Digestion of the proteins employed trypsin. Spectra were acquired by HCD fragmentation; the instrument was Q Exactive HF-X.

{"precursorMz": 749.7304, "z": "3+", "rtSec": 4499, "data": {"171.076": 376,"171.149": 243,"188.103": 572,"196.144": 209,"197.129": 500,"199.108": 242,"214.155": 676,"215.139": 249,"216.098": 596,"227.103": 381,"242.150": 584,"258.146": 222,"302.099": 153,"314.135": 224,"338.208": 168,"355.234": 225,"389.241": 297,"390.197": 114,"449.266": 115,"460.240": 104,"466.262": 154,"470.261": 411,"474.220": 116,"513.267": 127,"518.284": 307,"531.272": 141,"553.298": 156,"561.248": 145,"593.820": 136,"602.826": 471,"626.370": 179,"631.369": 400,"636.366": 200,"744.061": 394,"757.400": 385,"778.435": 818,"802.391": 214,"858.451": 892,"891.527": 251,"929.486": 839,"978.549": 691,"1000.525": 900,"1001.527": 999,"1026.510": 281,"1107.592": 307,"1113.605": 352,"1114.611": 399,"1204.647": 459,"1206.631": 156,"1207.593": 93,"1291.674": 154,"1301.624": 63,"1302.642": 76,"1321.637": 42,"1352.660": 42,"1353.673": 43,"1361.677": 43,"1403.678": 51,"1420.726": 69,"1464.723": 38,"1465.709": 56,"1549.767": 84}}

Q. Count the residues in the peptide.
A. 19 amino acid residues.

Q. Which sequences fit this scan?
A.
- QLLQSKEESPESLFLELEK (firm, 99%)

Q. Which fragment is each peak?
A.
389.24,y3
518.28,y4
631.37,y5
778.44,y6
891.53,y7
978.55,y8
1107.59,y9
1204.65,y10
602.83,y10^2+
1291.67,y11
1420.73,y12
1549.77,y13
242.15,b2
355.23,b3
258.15,y2-H2O
593.82,y10-H2O^2+
1403.68,y12-NH3
338.21,b3-NH3
466.26,b4-NH3
553.30,b5-NH3
1026.51,b9-NH3
513.27,b9-H2O^2+
214.16,a2
744.06,prec-NH3^3+
188.10,int(QS-CO)
199.11,int(PE-CO)
216.10,int(QS)
227.10,int(PE)
314.14,int(ESP)
474.22,int(SKEE)

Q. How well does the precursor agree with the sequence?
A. The expected m/z is 749.7300, making the error +0.5 ppm.

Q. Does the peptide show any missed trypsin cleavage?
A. The count is 1, after K6.

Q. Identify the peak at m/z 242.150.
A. That peak, m/z 242.150, is b2: the first 2 residues (QL), charge 1+.

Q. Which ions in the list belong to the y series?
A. y3, y4, y5, y6, y7, y8, y9, y10, y11, y12 and y13.